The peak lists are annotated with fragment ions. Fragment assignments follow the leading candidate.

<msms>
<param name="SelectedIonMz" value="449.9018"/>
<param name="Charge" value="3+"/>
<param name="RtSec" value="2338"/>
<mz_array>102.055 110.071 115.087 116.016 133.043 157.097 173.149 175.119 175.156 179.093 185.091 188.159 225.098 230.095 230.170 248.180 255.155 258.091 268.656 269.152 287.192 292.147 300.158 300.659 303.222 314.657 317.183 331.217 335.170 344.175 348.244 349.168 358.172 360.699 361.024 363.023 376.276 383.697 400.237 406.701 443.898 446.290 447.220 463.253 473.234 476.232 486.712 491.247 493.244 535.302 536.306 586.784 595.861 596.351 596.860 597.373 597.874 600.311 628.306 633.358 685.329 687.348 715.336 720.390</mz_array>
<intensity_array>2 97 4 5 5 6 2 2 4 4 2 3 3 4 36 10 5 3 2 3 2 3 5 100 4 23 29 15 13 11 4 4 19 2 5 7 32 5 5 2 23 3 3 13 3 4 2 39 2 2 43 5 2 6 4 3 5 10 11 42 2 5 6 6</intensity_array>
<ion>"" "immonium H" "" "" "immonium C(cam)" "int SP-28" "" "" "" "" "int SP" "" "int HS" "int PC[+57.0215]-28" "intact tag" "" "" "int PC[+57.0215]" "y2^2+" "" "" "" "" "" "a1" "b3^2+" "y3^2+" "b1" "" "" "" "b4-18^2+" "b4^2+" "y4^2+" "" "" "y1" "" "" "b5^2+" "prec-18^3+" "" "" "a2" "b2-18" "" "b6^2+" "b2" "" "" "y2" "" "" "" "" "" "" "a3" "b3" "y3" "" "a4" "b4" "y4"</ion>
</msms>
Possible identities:
1) [+229.1629]-TC[+57.0215]HSPC[+57.0215]K[+229.1629]	secure, 98%
Modifications: a TMT 6/10/11-plex tag on the N-terminus, carbamidomethylation on C2, carbamidomethylation on C6 and a TMT 6/10/11-plex tag on K7
Calculated mass: 1346.6841 Da
Intensity explained: 67%
Bonds covered: 6 of 6
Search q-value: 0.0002
Taxon: Equus caballus
Peptide ends: one end was not made by the enzyme
Residues whose order the peaks leave open: none

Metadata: The sample was sourced from Equus caballus. Conditions of this sample: material: saliva; mixed conditions: acute abdominal disease and healthy horses with pooled internal standard. Digested with trypsin. The instrument in this experiment was Q Exactive Plus.